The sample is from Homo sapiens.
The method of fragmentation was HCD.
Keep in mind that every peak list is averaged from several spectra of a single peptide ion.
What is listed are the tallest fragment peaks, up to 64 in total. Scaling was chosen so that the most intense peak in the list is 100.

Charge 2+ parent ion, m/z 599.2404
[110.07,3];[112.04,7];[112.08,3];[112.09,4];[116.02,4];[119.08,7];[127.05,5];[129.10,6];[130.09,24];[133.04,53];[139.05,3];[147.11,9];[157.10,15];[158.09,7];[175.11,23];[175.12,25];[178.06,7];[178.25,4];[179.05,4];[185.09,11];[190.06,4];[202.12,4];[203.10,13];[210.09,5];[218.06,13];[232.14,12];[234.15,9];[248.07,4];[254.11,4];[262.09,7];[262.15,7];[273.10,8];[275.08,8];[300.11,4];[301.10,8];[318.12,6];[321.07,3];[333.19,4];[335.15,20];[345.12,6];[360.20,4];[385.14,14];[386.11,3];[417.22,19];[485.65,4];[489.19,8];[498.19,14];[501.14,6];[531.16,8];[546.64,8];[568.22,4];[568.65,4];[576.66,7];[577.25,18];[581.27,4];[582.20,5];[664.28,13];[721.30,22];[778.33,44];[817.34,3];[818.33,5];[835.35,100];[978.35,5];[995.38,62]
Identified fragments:
- 175.12: y1 +R
- 232.14: y2 +G
- 360.20: y3 +Q
- 417.22: y4 +G
- 577.25: y5 +C(cam)
- 664.28: y6 +S
- 721.30: y7 +G
- 778.33: y8 +G
- 835.35: y9 +G
- 995.38: y10 +C(cam)
- 498.19: y10 2+
- 203.10: b2 +TT
- 158.09: y1-NH3
- 817.34: y9-H2O
- 818.33: y9-NH3
- 978.35: y10-NH3
- 489.19: y10-H2O 2+
- 185.09: b2-H2O
- 345.12: b3-H2O
- 175.11: a2
- 190.06: internal C(cam)G-CO
- 218.06: internal C(cam)G
- 248.07: internal SC(cam)
- 262.09: internal TC(cam)
- 275.08: internal C(cam)GG
- 112.09: immonium R-NH3
- 133.04: immonium C(cam)
Putative peptide: TTC(cam)GGGSC(cam)GQGR
How sure: very high
Elemental formula: C42H72N18O19S2
Explained intensity: 67%
Bond coverage: 10 of 11
Protein: Keratin, type II cuticular Hb3 (KRT83, P78385)
Taxon: Homo sapiens
Residues the ladder does not order: none